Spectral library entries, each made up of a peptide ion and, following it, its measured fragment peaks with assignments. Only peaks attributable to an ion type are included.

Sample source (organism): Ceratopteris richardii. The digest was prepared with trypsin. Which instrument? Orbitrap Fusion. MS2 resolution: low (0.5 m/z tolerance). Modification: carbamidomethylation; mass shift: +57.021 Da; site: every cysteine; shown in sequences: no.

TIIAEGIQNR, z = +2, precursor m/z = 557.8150
[417.15, 478][y3] [450.72, 1000][y8 2+] [528.13, 495][b5] [530.15, 408][y4] [587.40, 579][y5] [716.30, 236][y6] [787.34, 488][y7] [900.29, 976][y8] [901.31, 582][y8 isotope]
Est. probability: 0.98

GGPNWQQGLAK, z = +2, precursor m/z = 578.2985
[211.95, 189][b3] [218.04, 93][y2] [388.08, 173][y4] [494.99, 264][b5-NH3] [512.10, 162][b5] [516.06, 235][y5] [521.32, 1000][y9 2+] [644.25, 419][y6] [645.23, 154][y6 isotope] [830.36, 193][y7]
Est. probability: 0.99

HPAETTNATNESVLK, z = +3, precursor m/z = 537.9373
[376.26, 186][b7 2+] [411.83, 1000][b8 2+] [431.25, 326][y8 2+] [453.42, 451][b9-H2O 2+] [488.31, 372][y9 2+] [531.96, 446][precursor-H2O 3+] [637.25, 126][b6] [676.84, 124][b13 2+] [689.17, 751][y6 or y13 2+] [733.25, 448][b14 2+ or b7-H2O]
Est. probability: 0.99